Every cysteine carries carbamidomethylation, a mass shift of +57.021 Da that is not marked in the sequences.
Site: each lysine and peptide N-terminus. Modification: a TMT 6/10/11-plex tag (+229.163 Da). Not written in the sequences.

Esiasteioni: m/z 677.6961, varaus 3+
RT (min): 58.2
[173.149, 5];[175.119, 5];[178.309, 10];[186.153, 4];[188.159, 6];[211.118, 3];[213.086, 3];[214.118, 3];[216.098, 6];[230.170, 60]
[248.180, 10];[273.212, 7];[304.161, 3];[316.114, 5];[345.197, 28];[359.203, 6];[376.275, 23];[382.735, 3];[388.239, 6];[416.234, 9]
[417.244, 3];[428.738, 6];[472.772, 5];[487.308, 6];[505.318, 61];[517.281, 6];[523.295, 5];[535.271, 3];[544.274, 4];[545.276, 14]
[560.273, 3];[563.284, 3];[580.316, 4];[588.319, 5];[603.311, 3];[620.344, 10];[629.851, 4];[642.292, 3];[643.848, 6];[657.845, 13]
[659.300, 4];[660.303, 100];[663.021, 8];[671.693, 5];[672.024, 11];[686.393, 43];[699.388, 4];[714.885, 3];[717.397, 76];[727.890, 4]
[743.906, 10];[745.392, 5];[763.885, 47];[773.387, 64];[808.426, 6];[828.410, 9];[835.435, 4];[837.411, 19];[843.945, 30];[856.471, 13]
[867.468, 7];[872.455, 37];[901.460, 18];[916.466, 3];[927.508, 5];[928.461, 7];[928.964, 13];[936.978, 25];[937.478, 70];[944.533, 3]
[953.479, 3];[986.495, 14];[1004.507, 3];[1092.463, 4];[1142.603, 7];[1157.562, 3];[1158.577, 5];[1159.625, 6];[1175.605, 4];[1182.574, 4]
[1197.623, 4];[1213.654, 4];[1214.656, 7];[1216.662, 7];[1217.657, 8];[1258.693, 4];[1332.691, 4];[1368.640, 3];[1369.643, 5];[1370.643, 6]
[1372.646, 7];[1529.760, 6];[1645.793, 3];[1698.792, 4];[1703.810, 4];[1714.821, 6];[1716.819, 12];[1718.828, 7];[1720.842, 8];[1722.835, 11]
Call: DAEDIVNTARPDEK (firm)
Modifications: only the fixed ones | Formula: C80[13C]8H145N21[15N]2O31 | Calculated monoisotopic mass: 2030.0686 Da | Precursor mass error: -1.0 ppm | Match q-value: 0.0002 | Source protein: Alpha-actinin-4 (Actn4, P57780) | Position in protein: 243-256 | Measured neutral mass: 2030.066 Da | Order not fixed by the main ion series: none
Fragment ions: {"213.086": "internal PD", "214.118": "internal VN", "216.098": "internal NT", "230.170": "intact tag", "316.114": "internal AED", "345.197": "b1", "359.203": "y4^2", "376.275": "y1", "388.239": "a2", "416.234": "b2", "428.738": "y5-17^2", "472.772": "y6^2", "487.308": "y2-18", "505.318": "y2", "517.281": "a3", "523.295": "y7^2", "545.276": "b3", "580.316": "y8^2", "620.344": "y3", "629.851": "y9^2", "642.292": "b4-18", "657.845": "b10^2", "660.303": "b4", "671.693": "prec-18^3", "672.024": "prec-17^3", "686.393": "y10^2", "699.388": "y4-18", "717.397": "y4", "743.906": "y11^2", "745.392": "a5", "763.885": "b12^2", "773.387": "b5", "808.426": "y12^2", "828.410": "b13^2", "835.435": "y13-17^2", "843.945": "y13^2", "856.471": "y5-17", "872.455": "b6", "927.508": "y6-17", "944.533": "y6", "986.495": "b7", "1142.603": "y8-17", "1158.577": "b9", "1159.625": "y8", "1258.693": "y9"}

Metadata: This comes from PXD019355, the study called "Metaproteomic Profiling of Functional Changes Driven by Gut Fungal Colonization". Organism(s): Mus musculus. The sample: material: jejunal tissue. The digestion used trypsin. Fragmentation was carried out by HCD, with Orbitrap Fusion Lumos as the instrument.